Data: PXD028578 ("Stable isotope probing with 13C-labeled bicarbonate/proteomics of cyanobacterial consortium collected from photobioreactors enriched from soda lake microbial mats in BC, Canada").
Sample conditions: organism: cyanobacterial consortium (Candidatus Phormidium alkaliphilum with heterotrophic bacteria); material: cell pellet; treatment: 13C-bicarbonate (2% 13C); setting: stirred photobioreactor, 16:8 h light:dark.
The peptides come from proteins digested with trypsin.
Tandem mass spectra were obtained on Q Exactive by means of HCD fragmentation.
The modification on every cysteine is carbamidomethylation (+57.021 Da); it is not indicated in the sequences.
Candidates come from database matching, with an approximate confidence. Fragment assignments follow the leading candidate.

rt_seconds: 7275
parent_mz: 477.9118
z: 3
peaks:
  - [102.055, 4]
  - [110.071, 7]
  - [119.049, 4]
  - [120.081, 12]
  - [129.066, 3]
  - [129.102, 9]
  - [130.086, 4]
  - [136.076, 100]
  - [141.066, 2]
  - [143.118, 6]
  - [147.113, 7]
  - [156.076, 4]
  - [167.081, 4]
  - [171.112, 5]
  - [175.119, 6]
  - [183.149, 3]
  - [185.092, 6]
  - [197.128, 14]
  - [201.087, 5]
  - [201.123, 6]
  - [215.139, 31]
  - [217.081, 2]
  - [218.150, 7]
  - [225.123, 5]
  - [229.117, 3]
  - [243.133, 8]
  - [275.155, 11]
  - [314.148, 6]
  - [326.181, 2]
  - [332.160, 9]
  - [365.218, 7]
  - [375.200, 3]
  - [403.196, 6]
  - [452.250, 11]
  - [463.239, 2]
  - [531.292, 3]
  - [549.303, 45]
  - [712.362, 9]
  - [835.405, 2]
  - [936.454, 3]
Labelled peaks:
  110.071 H immonium
  143.118 a2
  156.076 y1
  171.112 b2
  326.181 y3
  463.239 y4
  835.405 y8
  936.454 y9
Leading candidate: LGIDPTGSDLHLGH (85%)
Precursor mass error: -1.3 ppm
Intensity explained: 8%
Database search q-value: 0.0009
Termini: one end was not made by the enzyme
Order not fixed by the main ion series: L1-G2, I3-P5, G7-L10, L12-G13